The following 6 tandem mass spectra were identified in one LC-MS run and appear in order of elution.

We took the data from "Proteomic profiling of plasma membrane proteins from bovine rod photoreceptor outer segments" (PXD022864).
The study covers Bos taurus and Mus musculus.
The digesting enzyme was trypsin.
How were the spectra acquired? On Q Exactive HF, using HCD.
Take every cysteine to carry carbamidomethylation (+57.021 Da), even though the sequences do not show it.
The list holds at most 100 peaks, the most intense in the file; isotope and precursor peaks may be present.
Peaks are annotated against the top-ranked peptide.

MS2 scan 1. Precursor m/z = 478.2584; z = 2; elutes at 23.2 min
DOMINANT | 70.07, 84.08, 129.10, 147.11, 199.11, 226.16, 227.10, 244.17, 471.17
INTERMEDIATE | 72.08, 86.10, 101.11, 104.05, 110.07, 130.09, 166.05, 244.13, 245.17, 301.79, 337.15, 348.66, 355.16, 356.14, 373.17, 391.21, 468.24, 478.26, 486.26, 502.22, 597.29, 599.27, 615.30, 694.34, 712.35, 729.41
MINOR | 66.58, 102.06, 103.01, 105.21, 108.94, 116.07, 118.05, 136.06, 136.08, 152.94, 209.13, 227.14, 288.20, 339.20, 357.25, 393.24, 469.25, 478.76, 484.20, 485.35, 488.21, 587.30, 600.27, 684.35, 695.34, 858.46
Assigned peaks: {"70.07": "Imm-P", "84.08": "Imm-K-NH3", "86.10": "Imm-L/I", "101.11": "Imm-K", "102.06": "Imm-E", "129.10": "y1-H2O", "130.09": "y1-NH3", "147.11": "y1", "199.11": "a2", "226.16": "y2-H2O", "227.10": "b2", "227.14": "y2-NH3", "244.13": "internal DK", "244.17": "y2", "245.17": "y2 13C", "355.16": "internal EDK-H2O", "356.14": "b3", "357.25": "y3", "373.17": "internal EDK", "471.17": "b4", "485.35": "y4", "486.26": "internal EDKI", "502.22": "internal EEDK", "599.27": "b5", "600.27": "b5 13C", "684.35": "a6", "694.34": "b6-H2O", "695.34": "b6-H2O 13C", "712.35": "b6", "729.41": "y6", "858.46": "y7"}
Shortlist:
1. PEEDKIPK (prob. 99%)
Share of listed intensity explained: 79% | Protein's organism: Mus musculus | Order not shown by the fragments: none

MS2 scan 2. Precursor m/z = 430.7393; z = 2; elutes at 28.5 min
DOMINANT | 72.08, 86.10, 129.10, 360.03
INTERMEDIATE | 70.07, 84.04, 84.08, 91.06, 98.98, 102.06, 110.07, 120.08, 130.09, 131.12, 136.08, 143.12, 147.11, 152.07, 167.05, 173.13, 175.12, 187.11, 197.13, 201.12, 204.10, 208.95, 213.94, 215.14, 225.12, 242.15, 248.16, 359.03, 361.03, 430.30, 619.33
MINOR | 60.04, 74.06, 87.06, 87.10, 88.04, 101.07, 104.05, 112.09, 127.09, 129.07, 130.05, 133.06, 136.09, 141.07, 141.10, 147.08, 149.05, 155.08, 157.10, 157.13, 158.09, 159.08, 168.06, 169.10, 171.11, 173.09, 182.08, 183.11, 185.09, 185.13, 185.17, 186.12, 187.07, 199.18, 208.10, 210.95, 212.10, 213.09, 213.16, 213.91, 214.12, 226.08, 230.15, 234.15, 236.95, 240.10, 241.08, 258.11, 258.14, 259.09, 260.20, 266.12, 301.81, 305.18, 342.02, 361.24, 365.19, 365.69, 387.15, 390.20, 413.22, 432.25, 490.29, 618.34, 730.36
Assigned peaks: {"74.06": "Imm-T", "84.04": "Imm-E-H2O", "84.08": "Imm-K-NH3", "86.10": "Imm-L/I", "87.10": "Imm-L/I 13C", "101.07": "Imm-Q", "102.06": "Imm-E", "129.10": "y1-H2O", "130.09": "y1-NH3", "147.11": "y1", "225.12": "b2-NH3", "230.15": "y2-H2O", "242.15": "b2", "248.16": "y2", "361.24": "y3", "365.19": "y6-H2O 2+", "387.15": "internal QEE", "490.29": "y4", "619.33": "y5", "730.36": "y6-NH3"}
Shortlist:
1. LQEEITK (prob. 85%)
Share of listed intensity explained: 35% | Order not shown by the fragments: L1-Q2

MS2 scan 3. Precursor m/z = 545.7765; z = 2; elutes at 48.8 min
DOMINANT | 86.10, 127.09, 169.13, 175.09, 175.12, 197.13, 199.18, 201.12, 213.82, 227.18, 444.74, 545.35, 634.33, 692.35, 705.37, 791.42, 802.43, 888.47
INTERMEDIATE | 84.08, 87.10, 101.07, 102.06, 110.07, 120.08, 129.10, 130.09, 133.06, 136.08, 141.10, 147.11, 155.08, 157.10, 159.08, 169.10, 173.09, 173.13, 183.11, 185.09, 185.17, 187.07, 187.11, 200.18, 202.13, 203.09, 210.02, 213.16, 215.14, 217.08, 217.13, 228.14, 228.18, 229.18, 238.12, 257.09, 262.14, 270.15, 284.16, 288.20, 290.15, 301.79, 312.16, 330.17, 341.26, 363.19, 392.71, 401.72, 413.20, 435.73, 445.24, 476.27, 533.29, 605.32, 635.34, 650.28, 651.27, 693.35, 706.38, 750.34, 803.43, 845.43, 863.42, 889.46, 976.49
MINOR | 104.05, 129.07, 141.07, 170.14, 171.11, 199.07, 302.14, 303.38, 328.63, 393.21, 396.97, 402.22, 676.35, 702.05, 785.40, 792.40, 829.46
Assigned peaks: {"84.08": "Imm-K-NH3", "86.10": "Imm-L/I", "87.10": "Imm-L/I 13C", "102.06": "Imm-E", "104.05": "Imm-M", "129.10": "y1-H2O", "130.09": "y1-NH3", "147.11": "y1", "175.09": "a2", "203.09": "b2", "262.14": "y2", "284.16": "internal PVS", "312.16": "internal SEL-H2O", "330.17": "internal SEL", "363.19": "y3", "413.20": "internal PVSE", "435.73": "y8-H2O 2+", "444.74": "y8 2+", "445.24": "y8 2+ 13C", "476.27": "y4", "605.32": "y5", "692.35": "y6", "693.35": "y6 13C", "791.42": "y7", "888.47": "y8"}
Shortlist:
1. AMPVSELTDK (prob. 99%)
Share of listed intensity explained: 36% | Protein's organism: Mus musculus | Order not shown by the fragments: A1-M2

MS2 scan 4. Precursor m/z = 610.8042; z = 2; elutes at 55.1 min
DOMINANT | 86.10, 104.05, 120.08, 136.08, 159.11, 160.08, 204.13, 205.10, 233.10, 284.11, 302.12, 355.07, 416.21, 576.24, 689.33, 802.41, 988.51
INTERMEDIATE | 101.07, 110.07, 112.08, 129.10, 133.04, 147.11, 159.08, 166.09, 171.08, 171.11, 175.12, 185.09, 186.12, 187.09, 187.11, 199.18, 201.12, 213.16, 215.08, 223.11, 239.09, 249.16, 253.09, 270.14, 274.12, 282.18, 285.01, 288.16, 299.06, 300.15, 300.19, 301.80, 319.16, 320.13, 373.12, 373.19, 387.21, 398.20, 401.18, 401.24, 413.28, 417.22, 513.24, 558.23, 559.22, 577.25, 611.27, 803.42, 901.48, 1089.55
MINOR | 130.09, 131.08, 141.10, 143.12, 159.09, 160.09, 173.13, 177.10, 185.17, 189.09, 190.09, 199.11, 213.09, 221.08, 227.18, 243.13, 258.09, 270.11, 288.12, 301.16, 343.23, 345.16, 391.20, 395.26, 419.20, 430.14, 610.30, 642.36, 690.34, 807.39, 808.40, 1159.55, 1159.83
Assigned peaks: {"86.10": "Imm-L/I", "104.05": "Imm-M", "129.10": "y1-H2O", "130.09": "y1-NH3", "133.04": "Imm-C(cam)", "147.11": "y1", "171.08": "internal TS-H2O", "185.09": "internal PD-CO", "185.17": "internal VL-CO", "186.12": "y2-H2O", "187.11": "y2-NH3", "189.09": "internal TS", "199.18": "internal LI-CO", "204.13": "y2", "205.10": "a2", "213.09": "internal PD", "213.16": "internal VL", "215.08": "b2-H2O", "227.18": "internal LI", "233.10": "b2", "258.09": "internal CP", "270.11": "internal PDG", "270.14": "internal TSV-H2O", "274.12": "internal IC", "282.18": "internal SVL-H2O", "288.16": "internal TSV", "300.19": "internal SVL", "302.12": "b3-H2O", "319.16": "y3", "320.13": "b3", "373.12": "internal CPD", "387.21": "internal LIC", "391.20": "a4", "398.20": "y4-H2O", "401.18": "b4-H2O", "413.28": "internal SVLI", "416.21": "y4", "417.22": "y4 13C", "419.20": "b4", "430.14": "internal CPDG", "558.23": "y5-H2O", "559.22": "y5-NH3", "576.24": "y5", "577.25": "y5 13C", "689.33": "y6", "690.34": "y6 13C", "802.41": "y7", "803.42": "y7 13C", "901.48": "y8", "988.51": "y9", "1089.55": "y10"}
Shortlist:
1. MTSVLICPDGK (prob. 99%)
Share of listed intensity explained: 66% | Protein's organism: Mus musculus | Order not shown by the fragments: none

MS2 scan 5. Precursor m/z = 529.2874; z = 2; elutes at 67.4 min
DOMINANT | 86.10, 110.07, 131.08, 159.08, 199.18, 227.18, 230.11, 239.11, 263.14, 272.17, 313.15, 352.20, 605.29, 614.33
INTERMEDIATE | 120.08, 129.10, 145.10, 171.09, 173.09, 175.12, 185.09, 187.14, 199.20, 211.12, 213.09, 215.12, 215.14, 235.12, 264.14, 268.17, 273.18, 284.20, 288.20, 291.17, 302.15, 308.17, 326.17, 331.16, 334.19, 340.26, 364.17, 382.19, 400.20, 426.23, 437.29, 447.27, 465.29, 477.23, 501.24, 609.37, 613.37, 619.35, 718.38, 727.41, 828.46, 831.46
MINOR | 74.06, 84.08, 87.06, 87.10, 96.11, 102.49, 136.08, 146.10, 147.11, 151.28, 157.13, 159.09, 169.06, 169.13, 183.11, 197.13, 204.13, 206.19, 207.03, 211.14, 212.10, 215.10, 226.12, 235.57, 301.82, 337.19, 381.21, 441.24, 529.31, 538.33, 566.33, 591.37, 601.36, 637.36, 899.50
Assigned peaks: {"74.06": "Imm-T", "86.10": "Imm-L/I", "87.10": "Imm-L/I 13C", "110.07": "Imm-H", "120.08": "Imm-F", "131.08": "a2", "145.10": "internal AT-CO", "159.08": "b2", "173.09": "internal AT", "199.18": "internal LI-CO", "211.12": "internal TH-CO", "212.10": "b3-H2O", "227.18": "internal LI", "230.11": "b3", "235.12": "internal HP", "239.11": "internal TH", "263.14": "y2", "264.14": "y2 13C", "313.15": "b4-H2O", "331.16": "b4", "334.19": "internal ITH-H2O", "352.20": "internal ITH", "382.19": "y3-H2O", "400.20": "y3", "426.23": "b5-H2O", "441.24": "y8-H2O 2+", "465.29": "internal LITH", "501.24": "y4", "614.33": "y5", "727.41": "y6", "828.46": "y7", "899.50": "y8"}
Shortlist:
1. SAATLITHPF (prob. 99%)
Share of listed intensity explained: 64% | Order not shown by the fragments: S1-A2, P9-F10

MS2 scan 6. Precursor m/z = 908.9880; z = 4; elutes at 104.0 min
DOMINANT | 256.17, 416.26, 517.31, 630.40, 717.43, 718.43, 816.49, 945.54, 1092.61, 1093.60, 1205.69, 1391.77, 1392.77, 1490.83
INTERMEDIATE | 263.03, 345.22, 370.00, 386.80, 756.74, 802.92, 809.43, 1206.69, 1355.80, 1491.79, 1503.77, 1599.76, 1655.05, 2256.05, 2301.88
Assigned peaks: {"256.17": "b3", "345.22": "y3", "416.26": "y4", "517.31": "y5", "630.40": "y6", "717.43": "y7", "718.43": "y7 13C", "809.43": "b7", "816.49": "y8", "945.54": "y9", "1092.61": "y10", "1093.60": "y10 13C", "1205.69": "y11", "1206.69": "y11 13C", "1391.77": "y12", "1392.77": "y12 13C", "1490.83": "y13"}
Shortlist:
1. AALLNYYSSLMNSMGVVTLLVWLFEVSITAGLR as its M+1 isotope (prob. 90%)
Share of listed intensity explained: 78% | Protein's organism: Mus musculus | Order not shown by the fragments: A1-L3, L4-Y7, S8-L20, G31-R33